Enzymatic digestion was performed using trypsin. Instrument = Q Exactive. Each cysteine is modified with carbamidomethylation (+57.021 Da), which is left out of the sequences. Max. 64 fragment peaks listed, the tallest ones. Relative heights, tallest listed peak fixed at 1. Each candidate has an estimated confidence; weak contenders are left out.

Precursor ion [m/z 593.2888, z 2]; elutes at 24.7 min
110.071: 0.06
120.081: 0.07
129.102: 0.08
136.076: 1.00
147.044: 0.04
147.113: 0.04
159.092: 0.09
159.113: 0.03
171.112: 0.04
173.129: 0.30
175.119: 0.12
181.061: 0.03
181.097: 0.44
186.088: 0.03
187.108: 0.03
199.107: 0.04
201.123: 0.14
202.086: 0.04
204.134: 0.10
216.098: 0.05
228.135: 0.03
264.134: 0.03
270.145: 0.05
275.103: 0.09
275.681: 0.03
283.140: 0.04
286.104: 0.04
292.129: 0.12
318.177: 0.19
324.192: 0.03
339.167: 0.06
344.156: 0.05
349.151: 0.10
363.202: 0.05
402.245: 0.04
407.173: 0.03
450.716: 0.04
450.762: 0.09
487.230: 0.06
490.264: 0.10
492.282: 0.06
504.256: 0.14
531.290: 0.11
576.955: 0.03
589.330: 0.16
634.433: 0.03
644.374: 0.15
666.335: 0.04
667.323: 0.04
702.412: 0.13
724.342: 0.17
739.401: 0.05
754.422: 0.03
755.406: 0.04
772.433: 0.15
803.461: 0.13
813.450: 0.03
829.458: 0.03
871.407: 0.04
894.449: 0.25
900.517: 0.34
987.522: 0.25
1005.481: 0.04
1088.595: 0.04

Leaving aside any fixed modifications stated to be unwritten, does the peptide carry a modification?
None.

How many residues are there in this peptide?
10 residues long.

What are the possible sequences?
{"YQGLGYWNGK": 0.99}

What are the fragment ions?
147.11	y1
204.13	y2
318.18	y3
504.26	y4
667.32	y5
724.34	y6
894.45	y8
292.13	b2
349.15	b3
129.10	y1-H2O
187.11	y2-NH3
487.23	y4-NH3
1005.48	y9-NH3
275.10	b2-NH3
264.13	a2
228.14	GLG internal
407.17	GYW internal
136.08	immonium Y
159.09	immonium W